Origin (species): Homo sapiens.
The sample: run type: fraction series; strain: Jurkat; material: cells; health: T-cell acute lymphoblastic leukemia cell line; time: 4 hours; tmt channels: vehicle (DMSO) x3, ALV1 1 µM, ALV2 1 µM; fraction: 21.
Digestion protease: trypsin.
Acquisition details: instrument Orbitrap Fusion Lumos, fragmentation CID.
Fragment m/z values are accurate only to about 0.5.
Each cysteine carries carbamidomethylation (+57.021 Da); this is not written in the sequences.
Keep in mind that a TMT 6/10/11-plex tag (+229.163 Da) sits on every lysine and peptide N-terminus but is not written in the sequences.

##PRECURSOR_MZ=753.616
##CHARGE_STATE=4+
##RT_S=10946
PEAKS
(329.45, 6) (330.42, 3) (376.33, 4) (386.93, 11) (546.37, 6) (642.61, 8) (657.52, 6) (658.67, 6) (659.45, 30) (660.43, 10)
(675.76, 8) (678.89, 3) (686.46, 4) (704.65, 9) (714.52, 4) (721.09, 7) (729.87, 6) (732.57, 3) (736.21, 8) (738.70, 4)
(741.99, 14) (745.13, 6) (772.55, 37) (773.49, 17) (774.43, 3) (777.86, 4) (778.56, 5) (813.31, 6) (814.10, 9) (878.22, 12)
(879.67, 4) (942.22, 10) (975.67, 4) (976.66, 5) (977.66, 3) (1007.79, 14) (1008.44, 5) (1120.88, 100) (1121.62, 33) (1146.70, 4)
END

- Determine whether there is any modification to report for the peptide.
  No modifications to list.

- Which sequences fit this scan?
  TSQLIPEMQEAFFQCQVCAHTTR
Estimated probability: 0.99

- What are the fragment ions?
  y18 2+ = 1120.88, b5 = 772.55, b4 = 659.45, b5 iso1 = 773.49, y16 2+ = 1007.79, y14 2+ = 878.22, b5 2+ = 386.93, b4 iso1 = 660.43, y15 2+ = 942.22, y11 2+ = 704.65, b4-NH3 = 642.61, b3 = 546.37, y13 2+ = 813.31, y12 2+ = 777.86